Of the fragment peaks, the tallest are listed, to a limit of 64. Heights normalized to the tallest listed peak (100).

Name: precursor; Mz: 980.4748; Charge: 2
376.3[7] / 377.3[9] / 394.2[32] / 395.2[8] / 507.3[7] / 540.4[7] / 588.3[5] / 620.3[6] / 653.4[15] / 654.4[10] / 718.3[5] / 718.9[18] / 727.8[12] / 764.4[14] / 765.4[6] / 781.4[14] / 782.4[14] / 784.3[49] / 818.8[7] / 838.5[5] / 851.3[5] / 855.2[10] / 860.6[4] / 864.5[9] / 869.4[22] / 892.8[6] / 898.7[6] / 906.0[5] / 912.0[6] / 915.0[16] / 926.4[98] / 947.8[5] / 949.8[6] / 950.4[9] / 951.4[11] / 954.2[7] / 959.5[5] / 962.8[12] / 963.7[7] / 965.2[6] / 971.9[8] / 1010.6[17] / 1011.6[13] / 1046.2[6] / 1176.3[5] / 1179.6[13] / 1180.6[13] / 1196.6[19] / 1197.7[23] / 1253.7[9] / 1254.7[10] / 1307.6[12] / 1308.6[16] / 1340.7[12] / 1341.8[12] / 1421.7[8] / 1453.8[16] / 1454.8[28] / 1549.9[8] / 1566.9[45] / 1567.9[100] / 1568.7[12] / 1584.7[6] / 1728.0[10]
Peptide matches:
1) [+229.1629]-FYIQGGDWGSLIC[+57.0215]TN (0.99)
Mods: a TMT 6/10/11-plex tag on the N-terminus and carbamidomethylation on C13 | Elemental formula: C86[13C]4H131N20[15N]O26S | Calculated monoisotopic mass: 1958.9399 Da | Error: -2.5 ppm | Backbone bonds with an ion: 11 of 14 | Protein: Epoxide hydrolase 1 (Ephx1, P07687) | Taxon: Rattus norvegicus | Precursor neutral mass: 1958.935 Da | Stretches of unproven order: G6-D7, C13-N15
Peak labels: b12 at 1566.9 | y3 at 394.2 | b8 at 1196.6 | b7 at 1010.6 | b11 at 1453.8 | b3 at 653.4 | b4 at 781.4 | y7 at 764.4 | y11 at 1179.6 | b7 isotope at 1011.6 | b10 at 1340.7 | y12 at 1307.6 | b10 isotope at 1341.8 | y8 at 950.4 | b1 at 377.3 | b9 at 1253.7 | b12-NH3 at 1549.9 | y3 isotope at 395.2 | y4 at 507.3 | b2 at 540.4 | y3-H2O at 376.3 | y5 at 620.3 | y7 isotope at 765.4 | b5 at 838.5

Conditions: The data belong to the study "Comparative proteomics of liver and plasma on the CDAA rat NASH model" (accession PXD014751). Sample from Rattus norvegicus. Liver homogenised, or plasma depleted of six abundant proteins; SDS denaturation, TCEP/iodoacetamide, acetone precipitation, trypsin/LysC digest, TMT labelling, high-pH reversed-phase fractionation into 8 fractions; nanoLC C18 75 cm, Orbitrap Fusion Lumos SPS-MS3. Recorded for this sample: strain: Han Wistar (RjHan:WI); time: 12 weeks on diet; diet: CDAA and CSAA animals mixed in one TMT plex. Protease used: trypsin. How were the spectra acquired? On Orbitrap Fusion Lumos, using CID. Fragments were measured at unit resolution, so match them within 0.5 m/z.